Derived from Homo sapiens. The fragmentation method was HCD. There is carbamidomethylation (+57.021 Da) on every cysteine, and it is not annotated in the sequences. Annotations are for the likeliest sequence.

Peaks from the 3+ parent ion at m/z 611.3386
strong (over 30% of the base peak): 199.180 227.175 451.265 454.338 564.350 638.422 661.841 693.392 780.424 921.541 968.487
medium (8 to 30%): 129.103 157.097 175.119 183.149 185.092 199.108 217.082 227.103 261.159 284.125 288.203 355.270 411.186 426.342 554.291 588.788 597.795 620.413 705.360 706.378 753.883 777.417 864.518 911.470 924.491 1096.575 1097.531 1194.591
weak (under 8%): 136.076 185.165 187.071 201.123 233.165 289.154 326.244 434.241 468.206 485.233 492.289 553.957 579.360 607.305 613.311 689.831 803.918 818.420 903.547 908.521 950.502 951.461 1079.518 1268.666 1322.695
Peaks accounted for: y1 +R (175.119) | y2 +L (288.203) | y3 +Y (451.265) | y4 +I (564.350) | y5 +E (693.392) | y6 +S (780.424) | y7 +M (911.470) | y8 +G (968.487) | y9 +E (1097.531) | y10 +P (1194.591) | y10^2+ (597.795) | y12^2+ +PS (689.831) | b3 +KLL (355.270) | b4 +V (454.338) | b6 +PS (638.422) | b8 +PE (864.518) | b9 +G (921.541) | b12 +MSE (1268.666) | y3-NH3 (434.241) | y8-NH3 (951.461) | y9-H2O (1079.518) | y10-H2O^2+ (588.788) | b6-H2O (620.413) | a4 (426.342) | internal-PS-CO (157.097) | internal-PS (185.092) | internal-EG (187.071) | internal-PE-CO (199.108) | internal-LL-CO (199.180) | internal-SE (217.082) | internal-PE (227.103) | internal-LL (227.175) | internal-PEG (284.125) | internal-LLV (326.244) | internal-PSPE (411.186) | internal-PSPEG (468.206) | Imm-Y (136.076)
Best match: KLLVPSPEGMSEIYLR, 0.99
Chemical formula: C83H138N20O24S
Monoisotopic mass: 1830.9914 Da
Precursor mass error: +1.4 ppm
From protein: Fermitin family homolog 3 (FERMT3, Q86UX7)
Species: Homo sapiens